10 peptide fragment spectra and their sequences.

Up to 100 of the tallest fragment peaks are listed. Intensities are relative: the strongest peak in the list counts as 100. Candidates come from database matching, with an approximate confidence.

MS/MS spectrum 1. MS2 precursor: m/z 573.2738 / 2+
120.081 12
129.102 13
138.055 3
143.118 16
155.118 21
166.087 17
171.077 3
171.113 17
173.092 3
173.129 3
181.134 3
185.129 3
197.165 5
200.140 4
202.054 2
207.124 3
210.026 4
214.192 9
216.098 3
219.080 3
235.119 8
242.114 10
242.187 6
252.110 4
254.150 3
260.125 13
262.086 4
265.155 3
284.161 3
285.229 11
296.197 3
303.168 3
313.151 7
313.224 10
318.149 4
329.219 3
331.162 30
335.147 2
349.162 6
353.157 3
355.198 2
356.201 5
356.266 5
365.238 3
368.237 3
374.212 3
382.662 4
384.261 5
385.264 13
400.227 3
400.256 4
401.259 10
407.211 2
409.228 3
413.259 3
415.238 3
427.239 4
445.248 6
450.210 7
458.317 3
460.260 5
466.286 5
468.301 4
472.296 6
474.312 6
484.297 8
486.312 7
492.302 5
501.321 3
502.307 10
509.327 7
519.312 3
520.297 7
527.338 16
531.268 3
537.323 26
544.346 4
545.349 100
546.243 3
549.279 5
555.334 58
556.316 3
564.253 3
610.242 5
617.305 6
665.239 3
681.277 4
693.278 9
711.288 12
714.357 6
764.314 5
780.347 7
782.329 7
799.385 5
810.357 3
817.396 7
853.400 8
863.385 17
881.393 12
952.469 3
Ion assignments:
- 166.087: y1+
- 265.155: y2+
- 617.305: y5+
- 714.357: y6+
- 171.113: b2+
- 318.149: b3+
- 780.347: b7+
- 881.393: b8+
- 254.150: b3-CH4SO+
- 817.396: b8-CH4SO+
- 863.385: b8-H2O+
- 143.118: a2+
- 853.400: a8+
- 120.081: immonium F
Possible identities:
* VAM[+15.9949]NPHNTVF: very high

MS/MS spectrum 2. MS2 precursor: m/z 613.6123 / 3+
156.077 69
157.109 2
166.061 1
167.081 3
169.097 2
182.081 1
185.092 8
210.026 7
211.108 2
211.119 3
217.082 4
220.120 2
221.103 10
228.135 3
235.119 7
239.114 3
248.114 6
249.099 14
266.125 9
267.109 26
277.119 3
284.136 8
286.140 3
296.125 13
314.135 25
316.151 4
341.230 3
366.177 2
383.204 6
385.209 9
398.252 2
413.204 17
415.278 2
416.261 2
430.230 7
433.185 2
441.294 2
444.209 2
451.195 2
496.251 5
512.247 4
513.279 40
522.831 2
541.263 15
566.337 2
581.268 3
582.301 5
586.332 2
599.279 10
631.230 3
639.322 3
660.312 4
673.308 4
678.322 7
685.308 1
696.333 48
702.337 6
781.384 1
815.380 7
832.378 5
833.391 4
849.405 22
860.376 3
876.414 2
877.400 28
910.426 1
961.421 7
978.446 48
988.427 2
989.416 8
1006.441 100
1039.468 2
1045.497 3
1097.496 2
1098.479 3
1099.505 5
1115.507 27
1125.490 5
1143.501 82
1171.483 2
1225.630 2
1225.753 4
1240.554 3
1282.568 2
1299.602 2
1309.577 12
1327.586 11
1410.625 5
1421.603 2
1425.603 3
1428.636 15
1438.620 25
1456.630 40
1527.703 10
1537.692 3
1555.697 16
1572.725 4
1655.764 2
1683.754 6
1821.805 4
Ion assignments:
- 156.077: y1+
- 284.136: y2+
- 383.204: y3+
- 512.247: y4+
- 599.279: y5+
- 696.333: y6+
- 833.391: y7+
- 341.230: b3+
- 398.252: b4+
- 513.279: b5+
- 673.308: b6+
- 877.400: b8+
- 1006.441: b9+
- 1143.501: b10+
- 1240.554: b11+
- 1327.586: b12+
- 1456.630: b13+
- 1555.697: b14+
- 1683.754: b15+
- 266.125: y2-H2O+
- 267.109: y2-NH3+
- 366.177: y3-NH3+
- 248.114: y4-NH3++
- 581.268: y5-H2O+
- 678.322: y6-H2O+
- 815.380: y7-H2O+
- 211.119: b2-NH3+
- 496.251: b5-NH3+
- 860.376: b8-NH3+
- 988.427: b9-H2O+
- 989.416: b9-NH3+
- 1125.490: b10-H2O+
- 1309.577: b12-H2O+
- 1438.620: b13-H2O+
- 1537.692: b14-H2O+
- 849.405: a8+
- 978.446: a9+
- 1115.507: a10+
- 1428.636: a13+
- 1527.703: a14+
- 1655.764: a15+
- 167.081: PS-H2O internal
- 185.092: PS internal
- 217.082: SE internal
- 228.135: VQ internal
- 235.119: HP internal
- 277.119: FE internal
- 286.140: IGD internal
- 296.125: PSE-H2O internal
- 314.135: PSE internal
- 316.151: SEV internal
- 413.204: PSEV internal
- 444.209: SEVQ internal
- 451.195: EHPS internal
- 541.263: PSEVQ internal
Possible identities:
* RAIGDC[+57.0215]GFEHPSEVQH: very high

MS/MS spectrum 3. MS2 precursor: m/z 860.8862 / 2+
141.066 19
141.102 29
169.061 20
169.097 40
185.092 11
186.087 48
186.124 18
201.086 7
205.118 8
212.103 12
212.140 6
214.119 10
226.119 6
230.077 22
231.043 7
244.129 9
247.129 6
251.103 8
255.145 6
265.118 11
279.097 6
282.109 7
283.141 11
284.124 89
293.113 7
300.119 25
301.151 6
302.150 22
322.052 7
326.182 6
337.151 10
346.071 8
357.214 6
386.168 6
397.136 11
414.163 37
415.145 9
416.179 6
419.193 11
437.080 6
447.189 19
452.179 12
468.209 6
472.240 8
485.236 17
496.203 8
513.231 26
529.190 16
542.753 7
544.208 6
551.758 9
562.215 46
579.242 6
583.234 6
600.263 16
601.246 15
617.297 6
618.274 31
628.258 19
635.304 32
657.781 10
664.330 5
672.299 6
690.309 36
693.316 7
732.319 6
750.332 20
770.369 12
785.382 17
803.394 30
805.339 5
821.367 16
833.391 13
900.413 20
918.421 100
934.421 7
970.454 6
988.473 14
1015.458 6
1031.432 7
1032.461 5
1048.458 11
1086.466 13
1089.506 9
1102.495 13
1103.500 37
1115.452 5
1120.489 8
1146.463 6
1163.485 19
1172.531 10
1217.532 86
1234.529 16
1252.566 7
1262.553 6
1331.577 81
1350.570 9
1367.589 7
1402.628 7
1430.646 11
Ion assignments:
- 205.118: y2+
- 618.274: y6+
- 1089.506: y10+
- 1252.566: y11+
- 1367.589: y12+
- 186.087: b2+
- 283.141: b3+
- 988.473: b9+
- 1103.500: b10+
- 301.151: y3-H2O+
- 416.179: y4-H2O+
- 600.263: y6-H2O+
- 601.246: y6-NH3+
- 1350.570: y12-NH3+
- 169.061: b2-NH3+
- 337.151: b4-NH3+
- 452.179: b5-NH3+
- 970.454: b9-H2O+
- 1086.466: b10-NH3+
- 255.145: a3+
Possible identities:
* ANPADYDKIDPSDNVS: very high

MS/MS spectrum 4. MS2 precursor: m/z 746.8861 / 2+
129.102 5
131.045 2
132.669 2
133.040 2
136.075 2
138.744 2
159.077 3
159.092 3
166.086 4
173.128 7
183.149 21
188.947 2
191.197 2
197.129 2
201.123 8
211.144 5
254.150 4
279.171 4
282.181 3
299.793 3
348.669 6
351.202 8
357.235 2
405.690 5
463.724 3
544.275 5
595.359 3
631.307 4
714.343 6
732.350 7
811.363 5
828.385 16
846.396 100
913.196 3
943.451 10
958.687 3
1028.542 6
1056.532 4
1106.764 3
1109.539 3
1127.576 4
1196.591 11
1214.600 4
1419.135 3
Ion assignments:
- 166.086: y1+
- 279.171: y2+
- 544.275: b5+
- 631.307: b6+
- 732.350: b7+
- 846.396: b8+
- 943.451: b9+
- 1056.532: b10+
- 1127.576: b11+
- 1214.600: b12+
- 714.343: b7-H2O+
- 828.385: b8-H2O+
- 1196.591: b12-H2O+
- 1028.542: a10+
- 159.077: AS internal
- 173.128: SI-CO internal
- 183.149: PI-CO internal
- 201.123: SI internal
- 211.144: PI internal
- 282.181: PIA internal
Possible identities:
* KGQETSTNPIASIF: very high

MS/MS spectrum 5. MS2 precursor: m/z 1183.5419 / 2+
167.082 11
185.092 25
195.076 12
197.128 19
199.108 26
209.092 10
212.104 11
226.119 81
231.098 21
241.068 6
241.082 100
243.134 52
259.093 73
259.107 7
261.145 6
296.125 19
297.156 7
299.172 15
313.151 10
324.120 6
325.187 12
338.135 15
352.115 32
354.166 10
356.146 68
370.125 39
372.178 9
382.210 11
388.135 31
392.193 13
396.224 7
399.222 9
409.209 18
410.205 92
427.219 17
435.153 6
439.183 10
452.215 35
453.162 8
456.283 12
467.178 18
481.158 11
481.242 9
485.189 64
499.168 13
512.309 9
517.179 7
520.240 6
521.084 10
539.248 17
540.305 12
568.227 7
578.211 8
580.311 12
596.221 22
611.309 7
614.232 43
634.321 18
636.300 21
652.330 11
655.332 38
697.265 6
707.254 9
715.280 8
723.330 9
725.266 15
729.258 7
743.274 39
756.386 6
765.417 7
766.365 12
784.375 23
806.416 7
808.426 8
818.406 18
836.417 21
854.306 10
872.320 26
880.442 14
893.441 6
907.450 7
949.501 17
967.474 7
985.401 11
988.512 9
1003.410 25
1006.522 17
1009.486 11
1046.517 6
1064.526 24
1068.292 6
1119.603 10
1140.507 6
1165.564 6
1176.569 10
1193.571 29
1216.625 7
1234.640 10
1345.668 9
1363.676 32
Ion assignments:
- 261.145: y2+
- 1003.410: y8+
- 580.311: b6+
- 806.416: b8+
- 893.441: b9+
- 1006.522: b10+
- 1119.603: b11+
- 1234.640: b12+
- 1363.676: b13+
- 243.134: y2-H2O+
- 372.178: y3-H2O+
- 985.401: y8-H2O+
- 988.512: b10-H2O+
- 1216.625: b12-H2O+
- 1345.668: b13-H2O+
Possible identities:
* AVPSPQPESILDEPEEEEEEL: high

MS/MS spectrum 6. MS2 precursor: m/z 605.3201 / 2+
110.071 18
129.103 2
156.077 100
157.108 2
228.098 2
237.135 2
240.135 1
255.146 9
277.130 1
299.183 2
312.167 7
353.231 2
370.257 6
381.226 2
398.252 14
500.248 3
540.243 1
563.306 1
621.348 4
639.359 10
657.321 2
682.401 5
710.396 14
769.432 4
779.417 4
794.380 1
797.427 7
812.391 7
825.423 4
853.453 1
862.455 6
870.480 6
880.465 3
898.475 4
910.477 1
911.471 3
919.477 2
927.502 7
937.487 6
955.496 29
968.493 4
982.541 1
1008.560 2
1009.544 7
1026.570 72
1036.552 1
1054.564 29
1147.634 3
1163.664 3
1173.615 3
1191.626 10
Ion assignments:
- 156.077: y1+
- 255.146: y2+
- 312.167: y3+
- 500.248: y5+
- 812.391: y9+
- 299.183: b3+
- 398.252: b4+
- 639.359: b7+
- 710.396: b8+
- 797.427: b9+
- 898.475: b10+
- 955.496: b11+
- 1054.564: b12+
- 237.135: y2-H2O+
- 794.380: y9-H2O+
- 381.226: b4-NH3+
- 621.348: b7-H2O+
- 779.417: b9-H2O+
- 880.465: b10-H2O+
- 937.487: b11-H2O+
- 1036.552: b12-H2O+
- 370.257: a4+
- 682.401: a8+
- 769.432: a9+
- 870.480: a10+
- 927.502: a11+
- 1026.570: a12+
- 110.071: immonium H
Possible identities:
* RAAVPSGASTGVH: very high

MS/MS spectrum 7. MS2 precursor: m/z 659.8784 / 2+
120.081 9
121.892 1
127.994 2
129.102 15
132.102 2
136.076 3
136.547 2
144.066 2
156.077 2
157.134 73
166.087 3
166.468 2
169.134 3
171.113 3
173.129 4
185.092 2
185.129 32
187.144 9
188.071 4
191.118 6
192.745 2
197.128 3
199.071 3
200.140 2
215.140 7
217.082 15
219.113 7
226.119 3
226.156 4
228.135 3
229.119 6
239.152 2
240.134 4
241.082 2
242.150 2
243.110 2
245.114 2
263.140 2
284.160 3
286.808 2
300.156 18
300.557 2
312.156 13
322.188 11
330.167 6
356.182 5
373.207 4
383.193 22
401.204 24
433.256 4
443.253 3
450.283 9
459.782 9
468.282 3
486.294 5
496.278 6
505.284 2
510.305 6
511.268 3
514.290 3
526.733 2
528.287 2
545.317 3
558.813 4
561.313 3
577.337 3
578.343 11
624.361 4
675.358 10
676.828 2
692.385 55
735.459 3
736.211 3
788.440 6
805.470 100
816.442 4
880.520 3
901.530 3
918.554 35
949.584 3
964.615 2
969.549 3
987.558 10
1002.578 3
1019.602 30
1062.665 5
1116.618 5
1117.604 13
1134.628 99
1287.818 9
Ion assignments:
- 166.087: y1+
- 322.188: y2+
- 450.283: y3+
- 578.343: y4+
- 692.385: y5+
- 805.470: y6+
- 918.554: y7+
- 459.782: y7++
- 1019.602: y8+
- 510.305: y8++
- 1134.628: y9+
- 624.361: y10++
- 185.129: b2+
- 300.156: b3+
- 401.204: b4+
- 514.290: b5+
- 577.337: b10++
- 433.256: y3-NH3+
- 561.313: y4-NH3+
- 675.358: y5-NH3+
- 788.440: y6-NH3+
- 901.530: y7-NH3+
- 1002.578: y8-NH3+
- 1116.618: y9-H2O+
- 1117.604: y9-NH3+
- 558.813: y9-H2O++
- 383.193: b4-H2O+
- 496.278: b5-H2O+
- 157.134: a2+
- 373.207: a4+
- 486.294: a5+
- 187.144: TI-CO internal
- 197.128: TI-H2O internal
- 199.071: DT-H2O internal
- 200.140: IN-CO internal
- 215.140: TI internal
- 217.082: DT internal
- 228.135: IN internal
- 229.119: ID internal
- 243.110: NQ internal
- 312.156: IDT-H2O internal
- 330.167: IDT internal
- 443.253: IDTI internal
- 120.081: immonium F
Possible identities:
* AIDTIINQKRF: very high

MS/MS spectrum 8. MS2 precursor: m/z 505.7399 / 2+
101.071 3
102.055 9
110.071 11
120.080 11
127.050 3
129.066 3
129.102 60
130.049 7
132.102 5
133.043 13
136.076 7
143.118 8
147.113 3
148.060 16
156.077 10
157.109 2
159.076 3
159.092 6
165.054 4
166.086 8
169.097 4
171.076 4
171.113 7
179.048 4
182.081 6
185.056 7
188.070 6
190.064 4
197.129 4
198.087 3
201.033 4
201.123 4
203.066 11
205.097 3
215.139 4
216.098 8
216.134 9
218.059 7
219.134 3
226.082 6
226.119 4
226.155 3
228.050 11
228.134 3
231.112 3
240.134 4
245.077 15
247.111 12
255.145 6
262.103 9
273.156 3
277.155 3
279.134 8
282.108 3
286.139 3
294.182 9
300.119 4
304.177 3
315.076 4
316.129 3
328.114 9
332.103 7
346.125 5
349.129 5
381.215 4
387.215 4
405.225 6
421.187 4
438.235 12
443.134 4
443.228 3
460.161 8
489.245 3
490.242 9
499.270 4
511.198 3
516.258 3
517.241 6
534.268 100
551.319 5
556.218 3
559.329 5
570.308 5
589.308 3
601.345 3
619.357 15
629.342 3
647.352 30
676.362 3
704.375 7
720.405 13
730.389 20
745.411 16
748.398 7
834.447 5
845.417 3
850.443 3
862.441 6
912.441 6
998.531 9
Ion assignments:
- 166.086: y1+
- 294.182: y2+
- 381.215: y3+
- 438.235: y4+
- 551.319: y5+
- 850.443: y8+
- 218.059: b2+
- 332.103: b3+
- 460.161: b4+
- 277.155: y2-NH3+
- 315.076: b3-NH3+
- 443.134: b4-NH3+
- 556.218: b5-NH3+
- 133.043: a1+
- 190.064: a2+
- 101.071: immonium Q
- 120.080: immonium F
Possible identities:
* C[+57.0215]GNQIGSKF: high

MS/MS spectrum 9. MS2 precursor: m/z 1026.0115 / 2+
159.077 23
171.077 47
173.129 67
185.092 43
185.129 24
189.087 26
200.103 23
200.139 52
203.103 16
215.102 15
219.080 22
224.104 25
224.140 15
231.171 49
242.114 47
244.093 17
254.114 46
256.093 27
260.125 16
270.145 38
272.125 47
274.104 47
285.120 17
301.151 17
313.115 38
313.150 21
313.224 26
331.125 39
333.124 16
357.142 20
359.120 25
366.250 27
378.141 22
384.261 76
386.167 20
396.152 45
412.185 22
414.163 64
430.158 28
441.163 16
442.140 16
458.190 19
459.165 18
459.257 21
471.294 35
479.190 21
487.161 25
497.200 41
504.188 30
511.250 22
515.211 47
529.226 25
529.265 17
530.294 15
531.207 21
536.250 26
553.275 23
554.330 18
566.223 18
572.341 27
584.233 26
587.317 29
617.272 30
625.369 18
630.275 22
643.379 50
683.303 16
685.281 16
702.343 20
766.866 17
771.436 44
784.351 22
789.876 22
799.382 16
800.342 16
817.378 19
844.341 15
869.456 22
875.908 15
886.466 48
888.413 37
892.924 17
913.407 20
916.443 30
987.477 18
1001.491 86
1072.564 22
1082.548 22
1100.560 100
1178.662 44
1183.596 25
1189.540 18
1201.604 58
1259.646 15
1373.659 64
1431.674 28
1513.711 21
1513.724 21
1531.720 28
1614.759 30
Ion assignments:
- 231.171: y2+
- 185.129: b2+
- 313.224: b3+
- 384.261: b4+
- 471.294: b5+
- 572.341: b6+
- 643.379: b7+
- 771.436: b8+
- 886.466: b9+
- 1001.491: b10+
- 1100.560: b11+
- 1201.604: b12+
- 1373.659: b14+
- 1531.720: b16+
- 366.250: b4-H2O+
- 554.330: b6-H2O+
- 625.369: b7-H2O+
- 1082.548: b11-H2O+
- 1183.596: b12-H2O+
- 1513.711: b16-H2O+
- 1614.759: b17-H2O+
- 1072.564: a11+
- 242.114: AST-H2O internal
- 256.093: TGD-H2O internal
- 260.125: AST internal
- 274.104: TGD internal
- 301.151: TAQ internal
- 331.125: TGDG internal
- 359.120: QDD internal
- 430.158: AQDD internal
- 458.190: QDDV internal
Possible identities:
* IAKASTAQDDVTGDGTTSTVL: very high

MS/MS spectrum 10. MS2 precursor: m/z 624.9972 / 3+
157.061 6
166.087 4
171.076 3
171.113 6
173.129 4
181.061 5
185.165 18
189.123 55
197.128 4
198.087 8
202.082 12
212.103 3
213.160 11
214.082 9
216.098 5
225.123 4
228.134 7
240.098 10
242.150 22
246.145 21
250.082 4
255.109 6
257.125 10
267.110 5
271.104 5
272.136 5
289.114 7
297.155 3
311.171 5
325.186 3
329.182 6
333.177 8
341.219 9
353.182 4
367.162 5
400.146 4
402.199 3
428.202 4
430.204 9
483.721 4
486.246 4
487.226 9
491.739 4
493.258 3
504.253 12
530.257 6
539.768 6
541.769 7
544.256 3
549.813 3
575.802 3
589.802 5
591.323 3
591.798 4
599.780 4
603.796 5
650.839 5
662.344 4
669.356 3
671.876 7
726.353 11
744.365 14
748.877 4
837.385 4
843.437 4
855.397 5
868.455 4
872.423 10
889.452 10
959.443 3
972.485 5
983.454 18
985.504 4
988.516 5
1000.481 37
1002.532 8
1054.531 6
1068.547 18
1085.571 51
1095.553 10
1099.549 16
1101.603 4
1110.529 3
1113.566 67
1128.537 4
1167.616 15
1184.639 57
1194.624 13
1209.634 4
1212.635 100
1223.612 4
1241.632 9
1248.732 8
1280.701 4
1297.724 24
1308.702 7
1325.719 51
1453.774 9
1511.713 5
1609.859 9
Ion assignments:
- 189.123: y2+
- 246.145: y3+
- 333.177: y4+
- 272.136: b2+
- 430.204: b4+
- 487.226: b5+
- 744.365: b7+
- 872.423: b8+
- 1000.481: b9+
- 1113.566: b10+
- 1212.635: b11+
- 1325.719: b12+
- 1453.774: b13+
- 171.113: y2-H2O+
- 228.134: y3-H2O+
- 402.199: y5-H2O+
- 530.257: y6-H2O+
- 1241.632: y12-NH3+
- 255.109: b2-NH3+
- 726.353: b7-H2O+
- 855.397: b8-NH3+
- 428.202: b8-NH3++
- 983.454: b9-NH3+
- 491.739: b9-H2O++
- 1095.553: b10-H2O+
- 1194.624: b11-H2O+
- 1308.702: b12-NH3+
- 972.485: a9+
- 1085.571: a10+
- 1184.639: a11+
- 1297.724: a12+
- 185.165: IV-CO internal
- 198.087: QS-H2O internal
- 202.082: SGG internal
- 213.160: IV internal
- 216.098: QS internal
- 242.150: QI internal
- 257.125: QQ internal
- 289.114: SSGG internal
- 311.171: IQS-H2O internal
- 329.182: IQS internal
- 341.219: QIV internal
Possible identities:
* DRGTGKEQQIVIQSSGGL: very high

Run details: The sample was taken from Caenorhabditis elegans. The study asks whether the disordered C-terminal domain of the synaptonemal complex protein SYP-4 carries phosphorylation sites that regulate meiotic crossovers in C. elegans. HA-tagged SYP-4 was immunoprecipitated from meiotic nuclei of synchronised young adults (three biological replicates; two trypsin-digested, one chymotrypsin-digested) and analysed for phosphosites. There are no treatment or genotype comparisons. Meiotic nuclei isolated from young adults; anti-HA immunoprecipitation of SYP-4::HA, SDS-PAGE, in-gel trypsin or chymotrypsin digestion; nanoLC C18 (HSS T3) coupled to Orbitrap Fusion Lumos, positive mode, data-dependent MS/MS; Mascot search with phospho (STY). Peptides were generated by digestion with chymotrypsin.